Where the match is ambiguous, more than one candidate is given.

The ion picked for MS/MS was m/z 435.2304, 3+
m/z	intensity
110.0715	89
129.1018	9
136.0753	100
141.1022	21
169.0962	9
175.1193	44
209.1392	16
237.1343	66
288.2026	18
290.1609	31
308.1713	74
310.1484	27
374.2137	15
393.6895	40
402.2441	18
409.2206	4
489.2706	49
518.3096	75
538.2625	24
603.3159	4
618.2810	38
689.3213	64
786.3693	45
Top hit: HVAPLPAEDQAR
Estimated confidence: 99%
Elemental formula: C56H90N18O18
Calculated mass: 1302.6680 Da
Error: +1.0 ppm
Explained intensity: 71%
Bond coverage: 7 of 11
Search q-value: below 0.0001
From protein: 23S rRNA (uracil(1939)-C(5))-methyltransferase RlmD (rlmD, Q88MB9)
Protein positions: 225-236
Taxon: Pseudomonas putida
Residues whose order the peaks leave open: H1-V2, P4-L5, E8-D9, Q10-A11
Explained peaks: 175.1193 [y1+], 374.2137 [y3+], 618.2810 [y5+], 689.3213 [y6+], 786.3693 [y7+], 393.6895 [y7++], 237.1343 [b2+], 308.1713 [b3+], 518.3096 [b5+], 290.1609 [b3-H2O+], 209.1392 [a2+], 141.1022 [int(AP-CO)], 169.0962 [int(AP)], 110.0715 [immonium H]

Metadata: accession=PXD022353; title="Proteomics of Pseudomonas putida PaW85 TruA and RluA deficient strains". Species: Pseudomonas putida KT2440. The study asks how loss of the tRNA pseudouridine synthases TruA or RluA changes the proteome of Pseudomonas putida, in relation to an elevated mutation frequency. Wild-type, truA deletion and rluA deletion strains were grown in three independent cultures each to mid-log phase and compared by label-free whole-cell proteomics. Conditions of this sample: strain: PaW85 (KT2440 isogenic); material: whole cells; genotype: wild type; medium: M9 glucose + casamino acids; time: mid-log phase. Protease used: trypsin. Spectra from LTQ Orbitrap XL.